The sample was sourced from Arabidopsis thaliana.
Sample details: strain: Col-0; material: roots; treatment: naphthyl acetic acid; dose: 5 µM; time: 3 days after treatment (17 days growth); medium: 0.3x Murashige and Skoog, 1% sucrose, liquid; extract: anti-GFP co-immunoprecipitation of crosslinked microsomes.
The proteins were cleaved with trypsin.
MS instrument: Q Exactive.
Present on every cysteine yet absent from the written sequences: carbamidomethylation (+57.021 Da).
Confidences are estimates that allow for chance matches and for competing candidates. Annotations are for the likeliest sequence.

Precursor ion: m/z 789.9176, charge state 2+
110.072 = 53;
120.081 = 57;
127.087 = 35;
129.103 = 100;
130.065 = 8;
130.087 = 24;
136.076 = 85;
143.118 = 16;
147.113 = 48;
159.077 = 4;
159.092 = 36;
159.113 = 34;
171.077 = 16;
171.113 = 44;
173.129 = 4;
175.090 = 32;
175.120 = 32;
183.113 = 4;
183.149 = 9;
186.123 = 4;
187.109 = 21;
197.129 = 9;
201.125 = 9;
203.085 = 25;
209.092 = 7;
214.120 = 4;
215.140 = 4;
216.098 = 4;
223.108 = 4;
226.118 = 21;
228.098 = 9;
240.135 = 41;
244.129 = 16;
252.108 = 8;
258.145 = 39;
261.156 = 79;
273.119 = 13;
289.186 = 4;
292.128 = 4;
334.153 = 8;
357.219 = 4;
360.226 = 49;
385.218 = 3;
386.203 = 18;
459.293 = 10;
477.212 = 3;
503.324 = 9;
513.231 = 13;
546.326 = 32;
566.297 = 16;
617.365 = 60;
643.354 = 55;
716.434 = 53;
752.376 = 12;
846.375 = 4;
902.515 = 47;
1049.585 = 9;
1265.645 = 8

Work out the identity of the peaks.
y1 +K at 147.113; y2 +N at 261.156; y3 +V at 360.226; y4 +V at 459.293; y5 +S at 546.326; y6 +A at 617.365; y7 +V at 716.434; y8 +W at 902.515; y9 +F at 1049.585; b2 +IG at 171.113; b3 +S at 258.145; y1-H2O at 129.103; y1-NH3 at 130.087; y2-NH3 at 244.129; b3-H2O at 240.135; b6-NH3 at 513.231; b8-NH3 at 846.375; a2 at 143.118; int TG at 159.077; int SV-CO at 159.113; int VN-CO at 186.123; int SV at 187.109; int VN at 214.120; int TGN at 273.119; int FW at 334.153; imm(F) at 120.081; imm(W) at 159.092

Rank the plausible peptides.
IGSTGNFWVASVVNK
Posterior probability: 99%

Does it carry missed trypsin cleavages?
Zero missed sites.